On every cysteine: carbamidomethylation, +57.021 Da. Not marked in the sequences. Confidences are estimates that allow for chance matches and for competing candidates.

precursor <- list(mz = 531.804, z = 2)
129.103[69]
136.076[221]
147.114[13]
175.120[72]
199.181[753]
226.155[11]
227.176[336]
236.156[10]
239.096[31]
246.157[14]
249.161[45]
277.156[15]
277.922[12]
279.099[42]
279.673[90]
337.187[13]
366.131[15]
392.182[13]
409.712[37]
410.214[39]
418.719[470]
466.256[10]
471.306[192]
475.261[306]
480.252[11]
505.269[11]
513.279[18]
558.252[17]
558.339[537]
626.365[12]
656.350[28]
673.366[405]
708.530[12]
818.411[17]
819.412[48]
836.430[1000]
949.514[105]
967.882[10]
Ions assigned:
| m/z | ion |
|---|---|
| 136.076 | Y immonium |
| 175.120 | y1 |
| 199.181 | a2 |
| 226.155 | PK internal |
| 227.176 | b2 |
| 236.156 | y4^2 |
| 246.157 | y2 |
| 249.161 | LY-28 internal |
| 277.156 | LY internal |
| 279.099 | YD internal |
| 279.673 | y5^2 |
| 337.187 | y6^2 |
| 366.131 | YDS internal |
| 392.182 | LYD internal |
| 409.712 | y7-18^2 |
| 410.214 | y7-18^2+i |
| 418.719 | y7^2 |
| 466.256 | y8-18^2 |
| 471.306 | y4 |
| 475.261 | y8^2 |
| 505.269 | b4 |
| 558.339 | y5 |
| 673.366 | y6 |
| 818.411 | y7-18 |
| 836.430 | y7 |
| 949.514 | y8 |
ID: LLYDSPKAR
Certainty: 0.99
Modifications: none
Calculated mass: 1061.5869 Da
Share of listed intensity explained: 94%
Backbone bonds with an ion: 7 of 8

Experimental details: Biological source: Homo sapiens. Proteolysis: trypsin. The peptide ions were fragmented by HCD.